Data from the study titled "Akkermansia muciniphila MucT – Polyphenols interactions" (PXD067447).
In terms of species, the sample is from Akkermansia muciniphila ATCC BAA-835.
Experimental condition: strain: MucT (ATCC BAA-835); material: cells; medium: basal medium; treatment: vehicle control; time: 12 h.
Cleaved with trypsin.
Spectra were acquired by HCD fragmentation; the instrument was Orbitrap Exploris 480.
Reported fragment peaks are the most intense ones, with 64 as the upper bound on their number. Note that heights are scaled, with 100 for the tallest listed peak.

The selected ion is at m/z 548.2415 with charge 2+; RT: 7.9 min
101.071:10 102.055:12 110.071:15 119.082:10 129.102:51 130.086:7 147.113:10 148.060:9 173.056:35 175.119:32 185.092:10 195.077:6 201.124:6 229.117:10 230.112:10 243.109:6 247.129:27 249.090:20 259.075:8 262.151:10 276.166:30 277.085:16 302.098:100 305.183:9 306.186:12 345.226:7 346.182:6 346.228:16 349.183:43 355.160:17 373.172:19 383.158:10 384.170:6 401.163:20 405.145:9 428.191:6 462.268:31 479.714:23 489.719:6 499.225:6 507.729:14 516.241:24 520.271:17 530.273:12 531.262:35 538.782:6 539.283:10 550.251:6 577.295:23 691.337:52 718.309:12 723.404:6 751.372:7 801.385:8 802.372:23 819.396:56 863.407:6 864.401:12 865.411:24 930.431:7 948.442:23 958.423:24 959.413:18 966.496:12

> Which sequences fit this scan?
M[Oxidation]EQNDISSR
Confidence in the match: confident
Runners-up: none

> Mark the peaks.
- 101.071: immonium Q
- 102.055: immonium E
- 175.119: y1
- 249.090: a2
- 259.075: b2-18
- 262.151: y2
- 277.085: b2
- 349.183: y3
- 405.145: b3
- 462.268: y4
- 516.241: prec-64(2+)
- 577.295: y5
- 691.337: y6
- 801.385: y7-18
- 802.372: y7-17
- 819.396: y7
- 930.431: y8-18
- 948.442: y8

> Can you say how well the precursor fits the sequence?
A theoretical m/z of 548.2404 puts the error at +2.0 ppm.

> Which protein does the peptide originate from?
Phosphoribosyl-AMP cyclohydrolase (hisI, B2UPH1), residues 1 to 9.

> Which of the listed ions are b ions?
b2 and b3.